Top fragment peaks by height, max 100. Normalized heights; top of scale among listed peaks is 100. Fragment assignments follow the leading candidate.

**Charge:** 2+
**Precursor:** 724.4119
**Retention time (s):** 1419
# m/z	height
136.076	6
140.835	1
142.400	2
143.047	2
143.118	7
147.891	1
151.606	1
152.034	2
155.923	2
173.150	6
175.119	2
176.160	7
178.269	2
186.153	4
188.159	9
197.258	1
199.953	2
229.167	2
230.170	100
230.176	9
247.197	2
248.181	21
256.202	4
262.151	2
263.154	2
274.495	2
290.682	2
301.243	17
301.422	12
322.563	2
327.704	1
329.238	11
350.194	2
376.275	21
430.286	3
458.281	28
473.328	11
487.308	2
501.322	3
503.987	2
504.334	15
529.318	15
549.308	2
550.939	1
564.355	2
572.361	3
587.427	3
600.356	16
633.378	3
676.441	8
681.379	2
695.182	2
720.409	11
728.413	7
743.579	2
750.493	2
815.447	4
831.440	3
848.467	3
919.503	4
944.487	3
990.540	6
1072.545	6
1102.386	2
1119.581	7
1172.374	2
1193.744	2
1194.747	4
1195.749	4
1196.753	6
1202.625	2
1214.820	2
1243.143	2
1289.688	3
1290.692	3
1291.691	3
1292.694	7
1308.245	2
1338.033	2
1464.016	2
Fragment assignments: 376.275 y1+ +K(tmt) | 504.334 y2+ +Q | 633.378 y3+ +E | 720.409 y4+ +S | 848.467 y5+ +Q | 919.503 y6+ +A | 990.540 y7+ +A | 1119.581 y8+ +E | 329.238 b1+ +(tmt)-V | 458.281 b2+ +E | 529.318 b3+ +A | 600.356 b4+ +A | 728.413 b5+ +Q | 815.447 b6+ +S | 944.487 b7+ +E | 1072.545 b8+ +Q | 487.308 y2-NH3+ | 831.440 y5-NH3+ | 301.243 a1+ | 430.286 a2+ | 501.322 a3+ | 572.361 a4+ | 230.170 tag ion
Best hit: (tmt)-VEAAQSEQK(tmt) [99%]
Modifications: a TMT 6/10/11-plex tag on the N-terminus and a TMT 6/10/11-plex tag on K9; Molecular formula: C56[13C]8H108N14[15N]2O21; Calculated monoisotopic mass: 1446.8084 Da; Mass error: +0.6 ppm; Share of listed intensity explained: 59%; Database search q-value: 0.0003; Protein: Nuclear cap-binding protein subunit 1 (Ncbp1, Q3UYV9); Neutral mass: 1446.809 Da

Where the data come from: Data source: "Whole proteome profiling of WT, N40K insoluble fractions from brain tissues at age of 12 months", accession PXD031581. This one is from Mus musculus. The sample: run type: fraction series; material: hippocampus; time: 12 months of age; extract: RIPA-insoluble fraction (8 M urea, 2% SDS); tmt mix: wild type and N40K transgenic; fraction: 29. Proteins were proteolysed with trypsin. Acquisition details: instrument Q Exactive HF, fragmentation HCD.